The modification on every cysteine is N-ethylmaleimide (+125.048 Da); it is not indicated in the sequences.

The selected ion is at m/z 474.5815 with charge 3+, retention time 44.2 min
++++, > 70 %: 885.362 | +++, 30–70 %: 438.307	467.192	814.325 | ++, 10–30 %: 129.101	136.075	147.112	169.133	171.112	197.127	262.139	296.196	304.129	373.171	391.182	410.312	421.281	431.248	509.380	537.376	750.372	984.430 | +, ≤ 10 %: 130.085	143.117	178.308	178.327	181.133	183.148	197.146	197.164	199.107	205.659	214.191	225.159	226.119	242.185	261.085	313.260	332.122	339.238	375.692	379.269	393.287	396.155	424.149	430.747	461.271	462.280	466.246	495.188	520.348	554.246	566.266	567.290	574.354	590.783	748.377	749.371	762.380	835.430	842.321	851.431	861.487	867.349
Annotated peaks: 147.112 -> y1 +K, 262.139 -> y2 +D, 391.182 -> y3 +E, 554.246 -> y4 +Y, 814.325 -> y6 +N[-17.0265]Y, 885.362 -> y7 +A, 984.430 -> y8 +V, 590.783 -> y10^2 +PV, 242.185 -> b2 +KI, 339.238 -> b3 +P, 438.307 -> b4 +V, 537.376 -> b5 +V, 129.101 -> y1-H2O, 130.085 -> y1-NH3, 373.171 -> y3-H2O, 867.349 -> y7-H2O, 225.159 -> b2-NH3, 421.281 -> b4-NH3, 520.348 -> b5-NH3, 296.196 -> b6-NH3^2, 214.191 -> a2, 410.312 -> a4, 509.380 -> a5, 143.117 -> internal VA-CO, 169.133 -> internal PV-CO, 171.112 -> internal VA, 197.127 -> internal PV, 261.085 -> internal N[-17.0265]Y, 332.122 -> internal AN[-17.0265]Y, 424.149 -> internal N[-17.0265]YY, 495.188 -> internal AN[-17.0265]YY, 136.075 -> imm. Y
Best candidate: KIPVVAN[-17.0265]YYEDK, 0.50; KLPVVAN[-17.0265]YYEDK, 0.25
The sequence fits with Ile and with Leu.

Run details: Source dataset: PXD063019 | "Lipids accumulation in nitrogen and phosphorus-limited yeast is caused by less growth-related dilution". Species in the dataset: Yarrowia lipolytica and Rhodotorula toruloides. Recorded for this sample: strain: IFO0880; material: cells; method: label-free data-dependent acquisition, Orbitrap Fusion Lumos. Digestion was done with trypsin. The method of fragmentation was HCD.